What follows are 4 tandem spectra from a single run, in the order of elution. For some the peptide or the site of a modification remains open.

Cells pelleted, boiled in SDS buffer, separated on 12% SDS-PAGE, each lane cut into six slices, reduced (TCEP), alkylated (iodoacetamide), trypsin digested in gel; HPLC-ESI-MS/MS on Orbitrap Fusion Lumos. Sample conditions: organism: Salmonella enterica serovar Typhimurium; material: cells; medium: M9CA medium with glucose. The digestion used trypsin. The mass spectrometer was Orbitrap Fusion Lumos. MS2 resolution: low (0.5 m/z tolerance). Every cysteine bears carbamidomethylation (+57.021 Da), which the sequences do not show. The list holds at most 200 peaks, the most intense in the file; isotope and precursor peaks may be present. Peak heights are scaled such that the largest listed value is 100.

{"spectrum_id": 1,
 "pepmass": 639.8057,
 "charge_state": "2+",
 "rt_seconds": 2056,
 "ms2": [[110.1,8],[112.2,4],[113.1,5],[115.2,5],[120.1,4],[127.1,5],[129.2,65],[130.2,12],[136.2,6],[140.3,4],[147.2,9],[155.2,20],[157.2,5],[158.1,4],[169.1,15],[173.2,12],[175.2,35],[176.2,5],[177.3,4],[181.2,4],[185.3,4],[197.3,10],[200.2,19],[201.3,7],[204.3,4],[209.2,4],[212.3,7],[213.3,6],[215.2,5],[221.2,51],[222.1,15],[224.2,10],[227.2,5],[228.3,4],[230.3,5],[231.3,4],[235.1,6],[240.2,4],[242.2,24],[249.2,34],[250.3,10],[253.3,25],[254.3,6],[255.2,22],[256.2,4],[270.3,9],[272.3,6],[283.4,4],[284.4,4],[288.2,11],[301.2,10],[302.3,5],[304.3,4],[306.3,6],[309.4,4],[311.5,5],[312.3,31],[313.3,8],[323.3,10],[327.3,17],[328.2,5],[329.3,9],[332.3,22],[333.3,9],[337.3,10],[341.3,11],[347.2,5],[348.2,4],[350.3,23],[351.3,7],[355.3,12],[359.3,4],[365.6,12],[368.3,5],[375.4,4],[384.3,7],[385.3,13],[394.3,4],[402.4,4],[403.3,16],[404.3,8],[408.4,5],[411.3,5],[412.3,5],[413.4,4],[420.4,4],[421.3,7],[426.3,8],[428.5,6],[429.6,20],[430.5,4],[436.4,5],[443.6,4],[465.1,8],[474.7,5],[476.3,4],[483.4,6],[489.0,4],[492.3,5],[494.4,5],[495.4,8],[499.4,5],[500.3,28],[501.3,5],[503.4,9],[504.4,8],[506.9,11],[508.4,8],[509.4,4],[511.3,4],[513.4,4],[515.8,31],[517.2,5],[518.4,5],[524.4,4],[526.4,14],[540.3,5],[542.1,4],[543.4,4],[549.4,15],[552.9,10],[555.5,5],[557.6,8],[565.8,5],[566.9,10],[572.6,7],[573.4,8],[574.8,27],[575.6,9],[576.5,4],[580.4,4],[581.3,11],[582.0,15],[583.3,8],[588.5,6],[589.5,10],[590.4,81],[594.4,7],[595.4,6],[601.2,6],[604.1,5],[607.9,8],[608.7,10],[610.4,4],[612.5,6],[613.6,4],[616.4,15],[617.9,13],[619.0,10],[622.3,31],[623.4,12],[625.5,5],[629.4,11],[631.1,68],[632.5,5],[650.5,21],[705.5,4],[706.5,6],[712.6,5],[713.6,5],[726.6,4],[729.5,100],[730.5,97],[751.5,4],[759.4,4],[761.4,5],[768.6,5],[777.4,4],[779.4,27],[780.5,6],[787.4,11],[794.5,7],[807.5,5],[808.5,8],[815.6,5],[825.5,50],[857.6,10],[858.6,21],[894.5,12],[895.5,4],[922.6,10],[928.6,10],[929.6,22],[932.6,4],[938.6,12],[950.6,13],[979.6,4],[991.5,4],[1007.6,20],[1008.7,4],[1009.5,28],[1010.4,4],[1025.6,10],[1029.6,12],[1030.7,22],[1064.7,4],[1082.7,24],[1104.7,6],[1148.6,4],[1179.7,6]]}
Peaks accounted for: [(136.2, "imm Y"), (157.2, "y1-H2O"), (175.2, "y1"), (242.2, "a2"), (253.3, "b2-NH3"), (255.2, "y2-NH3"), (270.3, "b2"), (272.3, "y2"), (312.3, "y3-NH3"), (329.3, "y3"), (368.3, "b3-NH3"), (385.3, "b3"), (492.3, "y4"), (500.3, "b4"), (501.3, "b4 M+1"), (549.4, "y5"), (629.4, "b5"), (631.1, "precursor-H2O^2+"), (650.5, "y6"), (761.4, "y7-H2O"), (779.4, "y7"), (780.5, "y7 M+1"), (787.4, "b7"), (894.5, "y8"), (895.5, "y8 M+1"), (950.6, "b8"), (991.5, "y9-H2O"), (1007.6, "b9"), (1008.7, "b9 M+1"), (1009.5, "y9"), (1010.4, "y9 M+1"), (1148.6, "y10-NH3")]
Rank 1: LRDDETGYGPR 99%

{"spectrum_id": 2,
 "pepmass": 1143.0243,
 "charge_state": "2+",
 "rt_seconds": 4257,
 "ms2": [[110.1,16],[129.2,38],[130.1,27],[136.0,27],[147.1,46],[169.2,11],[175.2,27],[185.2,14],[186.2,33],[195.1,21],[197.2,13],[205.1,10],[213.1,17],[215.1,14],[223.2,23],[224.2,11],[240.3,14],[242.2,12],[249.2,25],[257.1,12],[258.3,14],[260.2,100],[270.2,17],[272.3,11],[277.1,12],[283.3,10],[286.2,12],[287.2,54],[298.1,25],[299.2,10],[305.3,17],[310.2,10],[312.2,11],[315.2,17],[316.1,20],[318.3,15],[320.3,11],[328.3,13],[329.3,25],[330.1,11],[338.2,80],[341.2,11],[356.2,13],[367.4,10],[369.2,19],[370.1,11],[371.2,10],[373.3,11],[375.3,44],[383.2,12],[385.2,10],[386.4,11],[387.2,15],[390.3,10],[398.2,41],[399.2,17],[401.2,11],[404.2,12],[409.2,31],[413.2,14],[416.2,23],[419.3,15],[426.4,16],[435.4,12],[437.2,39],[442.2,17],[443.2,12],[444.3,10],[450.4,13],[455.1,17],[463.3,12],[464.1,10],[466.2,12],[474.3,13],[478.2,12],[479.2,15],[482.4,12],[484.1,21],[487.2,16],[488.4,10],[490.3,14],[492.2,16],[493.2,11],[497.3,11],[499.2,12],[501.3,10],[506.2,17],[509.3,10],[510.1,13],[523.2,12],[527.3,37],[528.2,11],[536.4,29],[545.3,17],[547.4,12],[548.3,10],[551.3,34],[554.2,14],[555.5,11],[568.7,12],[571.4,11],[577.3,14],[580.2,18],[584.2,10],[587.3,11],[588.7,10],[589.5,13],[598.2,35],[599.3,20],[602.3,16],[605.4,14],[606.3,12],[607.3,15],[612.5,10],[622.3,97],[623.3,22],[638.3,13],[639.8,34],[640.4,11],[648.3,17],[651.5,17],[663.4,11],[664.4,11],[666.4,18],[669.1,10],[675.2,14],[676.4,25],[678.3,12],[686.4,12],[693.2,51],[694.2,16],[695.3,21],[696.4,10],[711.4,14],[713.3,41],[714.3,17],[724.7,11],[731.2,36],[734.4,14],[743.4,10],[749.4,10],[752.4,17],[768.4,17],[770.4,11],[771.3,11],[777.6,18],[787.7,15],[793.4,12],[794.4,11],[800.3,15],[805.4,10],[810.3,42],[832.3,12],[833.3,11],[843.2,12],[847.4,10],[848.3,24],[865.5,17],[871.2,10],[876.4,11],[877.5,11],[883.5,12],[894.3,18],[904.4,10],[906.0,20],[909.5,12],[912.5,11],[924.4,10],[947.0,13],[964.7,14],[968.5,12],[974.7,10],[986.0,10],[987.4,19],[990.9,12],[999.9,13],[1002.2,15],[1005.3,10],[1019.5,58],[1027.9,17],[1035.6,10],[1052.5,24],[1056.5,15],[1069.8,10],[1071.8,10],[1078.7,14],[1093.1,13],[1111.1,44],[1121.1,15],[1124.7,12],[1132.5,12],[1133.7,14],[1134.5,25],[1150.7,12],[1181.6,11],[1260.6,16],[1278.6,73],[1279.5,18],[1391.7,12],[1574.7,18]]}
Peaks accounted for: [(129.2, "y1-H2O"), (136.0, "imm Y"), (147.1, "y1"), (213.1, "b2-H2O"), (260.2, "y2 or a3"), (375.3, "y3"), (398.2, "b4-H2O"), (416.2, "b4"), (490.3, "y4"), (527.3, "b5-H2O"), (598.2, "b6-H2O"), (639.8, "y10^2+"), (676.4, "y5"), (713.3, "b7-H2O"), (731.2, "b7"), (876.4, "b8-H2O"), (894.3, "b8"), (1052.5, "y8"), (1181.6, "y9"), (1278.6, "y10"), (1279.5, "y10 M+1"), (1391.7, "y11")]
Rank 1: ETGQEADYLPEGYRWDDLK 99%

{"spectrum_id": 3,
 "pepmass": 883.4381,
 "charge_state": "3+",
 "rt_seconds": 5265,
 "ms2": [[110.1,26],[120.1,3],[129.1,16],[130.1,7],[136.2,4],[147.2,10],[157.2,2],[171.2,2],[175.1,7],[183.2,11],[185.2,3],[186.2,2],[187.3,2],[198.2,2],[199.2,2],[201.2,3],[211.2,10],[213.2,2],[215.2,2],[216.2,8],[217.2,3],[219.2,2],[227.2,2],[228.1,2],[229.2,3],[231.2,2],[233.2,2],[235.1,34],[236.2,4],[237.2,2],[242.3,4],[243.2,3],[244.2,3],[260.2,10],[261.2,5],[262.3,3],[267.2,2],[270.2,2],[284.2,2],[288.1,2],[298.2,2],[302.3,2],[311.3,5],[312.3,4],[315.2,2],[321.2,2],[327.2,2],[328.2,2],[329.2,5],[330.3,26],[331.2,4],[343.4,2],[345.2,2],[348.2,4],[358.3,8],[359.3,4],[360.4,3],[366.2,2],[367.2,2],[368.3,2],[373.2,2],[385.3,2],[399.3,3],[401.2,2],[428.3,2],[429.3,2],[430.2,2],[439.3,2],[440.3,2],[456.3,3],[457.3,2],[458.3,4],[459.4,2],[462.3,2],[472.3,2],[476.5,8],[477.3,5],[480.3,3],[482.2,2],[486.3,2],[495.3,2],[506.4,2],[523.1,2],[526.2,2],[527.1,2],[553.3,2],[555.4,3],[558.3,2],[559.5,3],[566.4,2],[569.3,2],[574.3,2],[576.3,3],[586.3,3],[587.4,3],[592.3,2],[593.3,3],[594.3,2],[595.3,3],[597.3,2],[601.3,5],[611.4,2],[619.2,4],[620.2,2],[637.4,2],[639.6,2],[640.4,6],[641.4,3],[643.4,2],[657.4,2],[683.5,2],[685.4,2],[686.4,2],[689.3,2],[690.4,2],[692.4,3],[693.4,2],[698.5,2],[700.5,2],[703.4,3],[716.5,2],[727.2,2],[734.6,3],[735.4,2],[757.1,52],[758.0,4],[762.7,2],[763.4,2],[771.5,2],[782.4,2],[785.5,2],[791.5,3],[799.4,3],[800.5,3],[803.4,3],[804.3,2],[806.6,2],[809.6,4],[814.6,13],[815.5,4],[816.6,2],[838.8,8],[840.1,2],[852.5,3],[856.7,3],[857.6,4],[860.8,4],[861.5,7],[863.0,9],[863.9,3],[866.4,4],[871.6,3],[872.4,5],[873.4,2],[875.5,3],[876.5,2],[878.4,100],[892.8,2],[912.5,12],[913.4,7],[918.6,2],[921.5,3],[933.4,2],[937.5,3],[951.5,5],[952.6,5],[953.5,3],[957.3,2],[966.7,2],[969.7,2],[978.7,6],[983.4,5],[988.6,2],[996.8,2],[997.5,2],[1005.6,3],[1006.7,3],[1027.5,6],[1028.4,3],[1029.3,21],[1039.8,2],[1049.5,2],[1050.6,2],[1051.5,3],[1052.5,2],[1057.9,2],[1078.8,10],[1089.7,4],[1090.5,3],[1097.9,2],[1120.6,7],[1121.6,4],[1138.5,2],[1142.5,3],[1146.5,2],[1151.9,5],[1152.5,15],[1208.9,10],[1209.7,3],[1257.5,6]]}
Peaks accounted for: [(110.1, "imm H"), (120.1, "imm F"), (129.1, "y1-H2O"), (147.2, "y1"), (216.2, "b2"), (260.2, "y2"), (329.2, "b3"), (458.3, "b4"), (586.3, "y5"), (685.4, "y6"), (814.6, "y7"), (815.5, "y7 M+1"), (866.4, "b7"), (937.5, "b8"), (951.5, "y8"), (1051.5, "b9"), (1052.5, "b9 M+1")]
Rank 1: SKLENM(ox)FANMTEGEVHEVNIVLK 95%

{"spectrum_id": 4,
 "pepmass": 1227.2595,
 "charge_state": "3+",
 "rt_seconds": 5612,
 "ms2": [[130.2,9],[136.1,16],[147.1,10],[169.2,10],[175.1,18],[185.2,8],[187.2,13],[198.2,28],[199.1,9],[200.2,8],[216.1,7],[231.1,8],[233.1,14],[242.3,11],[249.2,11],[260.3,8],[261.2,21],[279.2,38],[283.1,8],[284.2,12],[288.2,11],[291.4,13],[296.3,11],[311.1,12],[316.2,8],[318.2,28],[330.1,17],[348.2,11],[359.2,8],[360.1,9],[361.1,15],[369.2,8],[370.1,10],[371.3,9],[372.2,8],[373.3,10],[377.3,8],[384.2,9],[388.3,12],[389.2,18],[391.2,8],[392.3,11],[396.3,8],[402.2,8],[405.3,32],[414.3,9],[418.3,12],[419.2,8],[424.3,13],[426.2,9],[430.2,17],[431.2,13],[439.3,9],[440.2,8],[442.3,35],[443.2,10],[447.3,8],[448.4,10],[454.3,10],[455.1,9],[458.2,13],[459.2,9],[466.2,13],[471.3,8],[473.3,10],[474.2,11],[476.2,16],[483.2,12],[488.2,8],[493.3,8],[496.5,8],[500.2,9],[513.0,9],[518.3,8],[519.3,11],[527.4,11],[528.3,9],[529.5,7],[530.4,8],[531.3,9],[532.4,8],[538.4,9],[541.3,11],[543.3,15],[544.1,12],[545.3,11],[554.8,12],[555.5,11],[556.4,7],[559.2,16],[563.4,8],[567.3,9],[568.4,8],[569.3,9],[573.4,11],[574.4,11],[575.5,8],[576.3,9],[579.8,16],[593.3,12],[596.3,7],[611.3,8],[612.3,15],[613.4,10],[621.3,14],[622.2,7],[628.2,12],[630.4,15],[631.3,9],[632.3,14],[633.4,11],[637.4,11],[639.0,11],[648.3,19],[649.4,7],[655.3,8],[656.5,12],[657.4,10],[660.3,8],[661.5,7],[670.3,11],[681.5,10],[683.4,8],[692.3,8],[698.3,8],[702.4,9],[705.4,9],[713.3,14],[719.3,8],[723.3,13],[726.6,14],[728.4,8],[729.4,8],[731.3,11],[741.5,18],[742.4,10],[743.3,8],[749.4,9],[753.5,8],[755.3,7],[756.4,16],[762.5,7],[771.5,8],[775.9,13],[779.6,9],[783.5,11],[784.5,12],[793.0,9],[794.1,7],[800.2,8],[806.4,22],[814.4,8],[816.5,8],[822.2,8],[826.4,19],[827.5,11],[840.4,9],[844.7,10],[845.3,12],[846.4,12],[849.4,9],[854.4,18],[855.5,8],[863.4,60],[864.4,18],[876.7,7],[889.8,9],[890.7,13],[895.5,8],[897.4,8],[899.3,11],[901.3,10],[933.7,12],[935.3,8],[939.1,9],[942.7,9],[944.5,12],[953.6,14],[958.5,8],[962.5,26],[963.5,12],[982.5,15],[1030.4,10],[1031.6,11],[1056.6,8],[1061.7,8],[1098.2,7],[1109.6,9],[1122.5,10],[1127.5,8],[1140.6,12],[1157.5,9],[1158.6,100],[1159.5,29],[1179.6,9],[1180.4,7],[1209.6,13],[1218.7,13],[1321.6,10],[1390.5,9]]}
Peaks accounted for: [(136.1, "imm Y"), (147.1, "y1"), (187.2, "y2-NH3"), (279.2, "b2"), (405.3, "y4"), (442.3, "b3"), (443.2, "b3 M+1"), (573.4, "y5-H2O"), (630.4, "y6-H2O"), (648.3, "y6"), (649.4, "y6 M+1"), (670.3, "b5"), (723.3, "b6-H2O"), (749.4, "y7"), (806.4, "y8"), (854.4, "b7"), (855.5, "b7 M+1"), (863.4, "y9"), (864.4, "y9 M+1"), (942.7, "y19^2+ or b17^2+"), (944.5, "y10-H2O"), (953.6, "b8"), (962.5, "y10"), (963.5, "y10 M+1"), (1061.7, "y11"), (1140.6, "y12-H2O"), (1158.6, "y12"), (1159.5, "y12 M+1"), (1321.6, "y13")]
Rank 1: M(ox)MYIDALVDKETGTLVSPYGASYPVVGGTGWNSGK 55%; alternatively MM(ox)YIDALVDKETGTLVSPYGASYPVVGGTGWNSGK 45%
The doubt is over which residue is modified.